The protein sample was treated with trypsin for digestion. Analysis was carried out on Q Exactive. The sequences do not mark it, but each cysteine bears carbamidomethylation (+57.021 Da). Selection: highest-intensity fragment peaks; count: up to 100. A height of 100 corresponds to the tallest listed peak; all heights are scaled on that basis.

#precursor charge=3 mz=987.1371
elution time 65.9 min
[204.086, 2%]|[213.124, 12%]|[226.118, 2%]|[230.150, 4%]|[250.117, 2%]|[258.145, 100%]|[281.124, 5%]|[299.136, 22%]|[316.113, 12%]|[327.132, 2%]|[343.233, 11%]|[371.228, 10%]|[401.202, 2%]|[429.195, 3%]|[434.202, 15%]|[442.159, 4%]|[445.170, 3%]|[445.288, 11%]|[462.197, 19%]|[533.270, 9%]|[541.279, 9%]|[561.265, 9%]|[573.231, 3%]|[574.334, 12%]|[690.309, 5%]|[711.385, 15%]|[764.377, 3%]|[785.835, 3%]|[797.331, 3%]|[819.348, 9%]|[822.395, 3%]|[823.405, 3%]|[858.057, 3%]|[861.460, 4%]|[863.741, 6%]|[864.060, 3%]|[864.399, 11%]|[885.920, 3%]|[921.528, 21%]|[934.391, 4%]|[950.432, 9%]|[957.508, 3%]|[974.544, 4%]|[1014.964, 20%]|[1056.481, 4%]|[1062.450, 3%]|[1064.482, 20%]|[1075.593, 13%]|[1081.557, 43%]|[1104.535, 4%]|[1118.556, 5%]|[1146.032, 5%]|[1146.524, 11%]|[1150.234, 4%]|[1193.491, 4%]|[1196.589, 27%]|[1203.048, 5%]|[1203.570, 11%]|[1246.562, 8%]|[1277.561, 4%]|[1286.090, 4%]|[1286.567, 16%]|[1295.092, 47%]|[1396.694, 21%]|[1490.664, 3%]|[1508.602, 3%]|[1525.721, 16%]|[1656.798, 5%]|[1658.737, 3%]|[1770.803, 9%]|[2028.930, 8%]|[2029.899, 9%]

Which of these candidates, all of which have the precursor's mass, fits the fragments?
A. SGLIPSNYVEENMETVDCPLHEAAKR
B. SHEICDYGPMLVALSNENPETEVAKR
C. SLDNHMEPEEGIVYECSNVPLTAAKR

Answer: A
The b and y ion matches total 22 for A, 1 for B and 1 for C.

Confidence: 0.99
Peak labels:
- 258.15: b3
- 1295.09: y22++
- 1081.56: y9
- 1196.59: y10
- 299.14: int. PSN
- 1396.69: y12
- 921.53: y8
- 1014.96: y17++
- 1064.48: y18++
- 462.20: int. PSNY
- 1525.72: y13
- 1286.57: b12-NH3
- 711.39: y6
- 574.33: y5
- 1146.52: y19++ isotope
- 445.29: y4
- 343.23: a4
- 371.23: b4
- 1770.80: y15
- 561.27: int. PSNYV
- 950.43: y16++
- 541.28: y9++
- 1246.56: y21++
- 2028.93: y17
- 690.31: int. PSNYVE
- 1656.80: y14
- 281.12: int. PSN-H2O
- 1203.05: y20++
- 1146.03: y19++
- 1286.09: y22-H2O++
- 230.15: a3
- 885.92: y15++